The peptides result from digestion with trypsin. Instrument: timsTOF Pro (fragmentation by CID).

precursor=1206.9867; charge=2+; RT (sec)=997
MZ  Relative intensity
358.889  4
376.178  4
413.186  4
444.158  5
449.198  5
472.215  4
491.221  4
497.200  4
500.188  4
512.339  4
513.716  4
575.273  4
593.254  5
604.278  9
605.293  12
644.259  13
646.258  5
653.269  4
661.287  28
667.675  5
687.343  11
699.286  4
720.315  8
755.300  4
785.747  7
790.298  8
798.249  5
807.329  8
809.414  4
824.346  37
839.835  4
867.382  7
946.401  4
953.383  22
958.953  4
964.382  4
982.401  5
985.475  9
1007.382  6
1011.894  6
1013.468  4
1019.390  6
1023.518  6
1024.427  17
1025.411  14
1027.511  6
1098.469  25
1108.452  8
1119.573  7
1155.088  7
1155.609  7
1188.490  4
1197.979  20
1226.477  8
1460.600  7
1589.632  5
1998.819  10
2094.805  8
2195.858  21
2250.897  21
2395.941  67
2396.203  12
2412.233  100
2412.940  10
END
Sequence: YGLDGVDFDDEYAEYGNNGTAQ (confidence 0.99)
Formula: C104H141N25O42
Calculated mass: 2411.9666 Da
Intensity explained: 37%
Bond coverage: 14 of 21
Neutral mass: 2411.959 Da
Order taken from the database: Y1-D4, G5-V6, D10-E11, A21-Q22
Peak annotations: 376.18 -> y4; 449.20 -> b4; 472.22 -> y5-H2O; 604.28 -> y6; 605.29 -> b6; 644.26 -> y7-NH3; 661.29 -> y7; 720.32 -> b7; 807.33 -> y8-NH3; 824.35 -> y8; 867.38 -> b8; 953.38 -> y9; 964.38 -> b9-H2O; 982.40 -> b9; 1007.38 -> y10-NH3; 1024.43 -> y10; 1197.98 -> p-H2O(2+); 1226.48 -> b11; 1460.60 -> b13; 1589.63 -> b14; 2094.81 -> b19; 2195.86 -> b20